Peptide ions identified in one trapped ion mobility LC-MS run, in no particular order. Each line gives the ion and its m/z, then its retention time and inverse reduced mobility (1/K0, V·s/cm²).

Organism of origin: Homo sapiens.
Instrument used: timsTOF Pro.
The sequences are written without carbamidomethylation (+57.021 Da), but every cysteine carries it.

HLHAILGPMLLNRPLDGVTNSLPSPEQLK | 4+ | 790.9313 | 80.4 min | 0.953
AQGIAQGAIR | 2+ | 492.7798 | 26.4 min | 0.814
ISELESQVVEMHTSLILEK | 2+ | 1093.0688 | 72.1 min | 1.287
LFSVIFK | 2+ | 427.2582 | 66.9 min | 0.758
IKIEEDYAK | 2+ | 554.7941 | 29.4 min | 0.900
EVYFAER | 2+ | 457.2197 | 33.7 min | 0.795
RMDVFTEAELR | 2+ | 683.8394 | 50.6 min | 0.984
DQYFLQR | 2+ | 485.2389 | 41.2 min | 0.832
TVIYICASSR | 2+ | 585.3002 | 41.4 min | 0.892
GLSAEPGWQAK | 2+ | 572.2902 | 37.2 min | 0.886
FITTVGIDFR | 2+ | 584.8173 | 69.5 min | 0.927
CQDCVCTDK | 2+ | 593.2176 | 11.2 min | 0.877
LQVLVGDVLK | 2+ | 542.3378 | 66.3 min | 0.889
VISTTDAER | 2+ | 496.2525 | 19.6 min | 0.842
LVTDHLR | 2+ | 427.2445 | 38.5 min | 0.815
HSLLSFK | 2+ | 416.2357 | 36.1 min | 0.809
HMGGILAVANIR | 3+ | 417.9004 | 53.9 min | 0.778
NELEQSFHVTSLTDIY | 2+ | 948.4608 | 82.2 min | 1.128
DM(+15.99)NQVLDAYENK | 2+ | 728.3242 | 43.6 min | 0.995
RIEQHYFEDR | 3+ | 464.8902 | 24.5 min | 0.760
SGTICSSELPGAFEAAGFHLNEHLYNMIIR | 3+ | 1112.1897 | 92.6 min | 1.102
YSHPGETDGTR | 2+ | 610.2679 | 9.1 min | 0.887
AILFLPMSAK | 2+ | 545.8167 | 74.8 min | 0.852
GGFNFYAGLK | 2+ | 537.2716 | 61.5 min | 0.862
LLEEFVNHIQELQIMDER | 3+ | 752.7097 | 89.3 min | 0.915
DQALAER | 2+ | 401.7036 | 14.1 min | 0.763
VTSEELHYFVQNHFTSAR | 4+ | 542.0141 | 55.4 min | 0.874
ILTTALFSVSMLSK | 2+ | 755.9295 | 89.2 min | 1.043
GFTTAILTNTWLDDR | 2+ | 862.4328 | 85.9 min | 1.105
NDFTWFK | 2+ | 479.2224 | 60.5 min | 0.804
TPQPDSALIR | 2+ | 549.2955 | 37.6 min | 0.853
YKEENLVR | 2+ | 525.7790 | 20.7 min | 0.857
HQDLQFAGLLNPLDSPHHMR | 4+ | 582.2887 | 63.1 min | 0.840
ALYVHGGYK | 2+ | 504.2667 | 22.0 min | 0.868
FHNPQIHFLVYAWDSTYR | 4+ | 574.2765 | 73.9 min | 0.813
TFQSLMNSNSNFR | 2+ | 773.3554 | 53.4 min | 1.022
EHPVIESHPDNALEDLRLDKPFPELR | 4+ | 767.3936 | 67.7 min | 0.973
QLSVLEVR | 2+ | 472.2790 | 48.0 min | 0.845
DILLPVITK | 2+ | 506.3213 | 73.5 min | 0.836
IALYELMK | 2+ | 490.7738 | 65.5 min | 0.850